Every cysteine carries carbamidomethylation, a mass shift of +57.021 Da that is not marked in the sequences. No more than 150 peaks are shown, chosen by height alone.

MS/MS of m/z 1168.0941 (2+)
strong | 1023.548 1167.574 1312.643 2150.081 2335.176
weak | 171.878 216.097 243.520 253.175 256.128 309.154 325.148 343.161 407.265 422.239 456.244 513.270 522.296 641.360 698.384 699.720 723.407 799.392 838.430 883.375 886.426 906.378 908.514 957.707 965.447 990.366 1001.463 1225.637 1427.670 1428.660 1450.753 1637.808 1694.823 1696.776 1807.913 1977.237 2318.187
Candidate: GKPTGSLGPIDPTIDSNYDFLK
Conf.: very strong, 99%
Calculated monoisotopic mass: 2334.1743 Da
Precursor error: -0.3 ppm
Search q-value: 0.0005
Protein: Beta-hexosaminidase (NEMVEDRAFT_v1g237718, A7RET7)
Residues: 297-318
Explained peaks:
| m/z | ion |
|---|---|
| 407.265 | y(3) |
| 522.296 | y(4) |
| 799.392 | y(6) |
| 886.426 | y(7) |
| 1001.463 | y(8) |
| 1312.643 | y(11) |
| 1427.670 | y(12) |
| 1637.808 | y(14) |
| 1694.823 | y(15) |
| 1807.913 | y(16) |
| 2150.081 | y(20) |
| 641.360 | b(7) |
| 698.384 | b(8) |
| 908.514 | b(10) |
| 1023.548 | b(11) |
| 2335.176 | precursor |
| 256.128 | internal-PTG |
| 343.161 | internal-PTGS |
| 456.244 | internal-PTGSL |
| 513.270 | internal-PTGSLG |

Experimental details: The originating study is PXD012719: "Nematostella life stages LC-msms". The biological material was derived from Nematostella vectensis. enzyme=trypsin. Data acquired on Q Exactive. Processing: isotope clusters collapsed and converted to charge 1; other peaks left as measured.